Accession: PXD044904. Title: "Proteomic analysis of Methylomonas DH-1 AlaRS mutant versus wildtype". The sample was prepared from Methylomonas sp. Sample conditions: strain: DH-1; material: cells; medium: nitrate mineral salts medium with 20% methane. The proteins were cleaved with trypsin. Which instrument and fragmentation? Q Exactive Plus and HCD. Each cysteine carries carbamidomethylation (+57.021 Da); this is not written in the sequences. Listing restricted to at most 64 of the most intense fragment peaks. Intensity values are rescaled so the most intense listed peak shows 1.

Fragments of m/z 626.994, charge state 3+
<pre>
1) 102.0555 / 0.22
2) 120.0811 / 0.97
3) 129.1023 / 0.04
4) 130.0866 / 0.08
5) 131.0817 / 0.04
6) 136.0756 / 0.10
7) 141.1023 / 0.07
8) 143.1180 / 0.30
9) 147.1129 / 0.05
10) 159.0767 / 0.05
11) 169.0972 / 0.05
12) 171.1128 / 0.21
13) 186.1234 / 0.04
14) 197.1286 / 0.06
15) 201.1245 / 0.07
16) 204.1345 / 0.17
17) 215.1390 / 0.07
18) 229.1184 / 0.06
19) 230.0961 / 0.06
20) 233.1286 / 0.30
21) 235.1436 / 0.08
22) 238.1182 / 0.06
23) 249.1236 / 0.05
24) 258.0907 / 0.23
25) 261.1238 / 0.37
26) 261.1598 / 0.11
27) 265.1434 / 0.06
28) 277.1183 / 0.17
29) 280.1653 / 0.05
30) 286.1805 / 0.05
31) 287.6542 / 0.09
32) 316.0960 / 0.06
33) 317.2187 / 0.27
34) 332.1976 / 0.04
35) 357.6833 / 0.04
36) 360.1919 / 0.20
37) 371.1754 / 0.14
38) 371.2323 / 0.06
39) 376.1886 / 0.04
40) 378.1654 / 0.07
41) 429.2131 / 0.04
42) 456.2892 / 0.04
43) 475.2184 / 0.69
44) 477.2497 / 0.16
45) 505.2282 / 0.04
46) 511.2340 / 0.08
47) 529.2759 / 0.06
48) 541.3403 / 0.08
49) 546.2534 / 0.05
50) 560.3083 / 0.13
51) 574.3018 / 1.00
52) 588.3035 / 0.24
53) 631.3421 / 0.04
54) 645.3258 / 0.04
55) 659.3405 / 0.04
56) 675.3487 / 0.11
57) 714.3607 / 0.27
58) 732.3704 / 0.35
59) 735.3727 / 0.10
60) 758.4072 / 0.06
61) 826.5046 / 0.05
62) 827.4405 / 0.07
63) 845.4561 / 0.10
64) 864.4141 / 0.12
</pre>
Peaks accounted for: none made
Leading candidate: unassigned
Neutral mass: 1877.960 Da